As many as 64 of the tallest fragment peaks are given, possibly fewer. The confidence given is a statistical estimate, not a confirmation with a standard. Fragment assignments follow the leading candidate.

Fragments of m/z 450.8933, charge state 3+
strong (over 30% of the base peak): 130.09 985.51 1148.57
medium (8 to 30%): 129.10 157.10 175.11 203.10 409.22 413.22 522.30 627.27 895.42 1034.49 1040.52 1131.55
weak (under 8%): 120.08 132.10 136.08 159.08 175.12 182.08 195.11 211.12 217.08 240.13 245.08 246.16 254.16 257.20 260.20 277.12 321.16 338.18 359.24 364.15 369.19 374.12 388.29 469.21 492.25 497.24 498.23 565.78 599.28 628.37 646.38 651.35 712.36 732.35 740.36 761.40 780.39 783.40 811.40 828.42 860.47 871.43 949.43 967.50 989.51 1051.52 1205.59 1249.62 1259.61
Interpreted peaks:
182.08	y1 +Y
338.18	y2 +R
409.22	y3 +A
522.30	y4 +L
651.35	y5 +E
780.39	y6 +E
895.42	y7 +D
1051.52	y8 +R
1148.57	y9 +P
1249.62	y10 +T
203.10	b2 +TT
321.16	y2-NH3
1034.49	y8-NH3
1131.55	y9-NH3
565.78	y9-H2O 2+
175.11	a2
369.19	int. PRD
374.12	int. DEE
498.23	int. PRDE
627.27	int. PRDEE
740.36	int. PRDEEL
136.08	imm. Y
Peptide candidates:
#1 TTPRDEELARY: very strong, 99%
Modified residues: none | Chemical formula: C57H91N17O21 | Intensity explained: 46% | Cleavages seen: 10 of 10 | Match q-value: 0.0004 | Protein match: Large ribosomal subunit protein bL9m (mrpl-9, Q95X39) | Neutral mass: 1349.658 Da

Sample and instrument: Sample organism: Caenorhabditis elegans. The sample: strain: syp-4::ha(ie29); gfp::cosa-1(meIs8); genotype: HA-tagged SYP-4, GFP-tagged COSA-1; material: meiotic nuclei from germline; time: young adult (48 hours after L1); medium: peptone-enriched nematode growth medium with E. coli OP50; treatment: bait: anti-HA antibody (SYP-4::HA); extract: anti-HA immunoprecipitation, in-gel digestion. The proteins underwent chymotrypsin digestion.